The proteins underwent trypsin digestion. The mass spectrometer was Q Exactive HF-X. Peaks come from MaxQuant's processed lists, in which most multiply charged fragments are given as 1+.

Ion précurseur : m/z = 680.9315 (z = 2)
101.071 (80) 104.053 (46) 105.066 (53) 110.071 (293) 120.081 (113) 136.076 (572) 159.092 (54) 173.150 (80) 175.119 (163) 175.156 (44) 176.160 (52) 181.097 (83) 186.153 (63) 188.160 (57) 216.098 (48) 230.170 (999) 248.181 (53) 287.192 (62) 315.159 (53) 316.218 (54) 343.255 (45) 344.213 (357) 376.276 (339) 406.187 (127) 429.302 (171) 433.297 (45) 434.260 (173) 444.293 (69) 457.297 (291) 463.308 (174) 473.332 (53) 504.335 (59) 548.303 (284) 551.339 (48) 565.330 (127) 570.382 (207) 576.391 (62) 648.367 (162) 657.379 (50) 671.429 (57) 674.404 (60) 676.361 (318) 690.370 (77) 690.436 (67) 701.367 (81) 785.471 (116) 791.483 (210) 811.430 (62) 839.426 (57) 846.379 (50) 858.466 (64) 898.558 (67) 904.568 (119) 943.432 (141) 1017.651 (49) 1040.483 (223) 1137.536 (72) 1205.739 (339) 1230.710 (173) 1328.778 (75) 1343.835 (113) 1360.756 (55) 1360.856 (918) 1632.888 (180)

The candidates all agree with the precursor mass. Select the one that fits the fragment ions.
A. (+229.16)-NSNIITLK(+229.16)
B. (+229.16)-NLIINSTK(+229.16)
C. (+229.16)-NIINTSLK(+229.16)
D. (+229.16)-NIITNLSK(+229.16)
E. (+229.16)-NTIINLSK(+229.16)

D, peptide (+229.16)-NIITNLSK(+229.16). Series b and y, matched ions: 3 for A, 7 for B, 9 for C, 13 for D and 9 for E.

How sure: 99%
What each peak is: y1 = 376.276, y2 = 463.308, y3 = 576.391, y4 = 690.436, y5 = 791.483, y6 = 904.568, y7 = 1017.651, b1 = 344.213, b2 = 457.297, b3 = 570.382, b4 = 671.429, b5 = 785.471, b6 = 898.558, a1 = 316.218, a2 = 429.302, p = 1360.856, cleaved tag = 230.170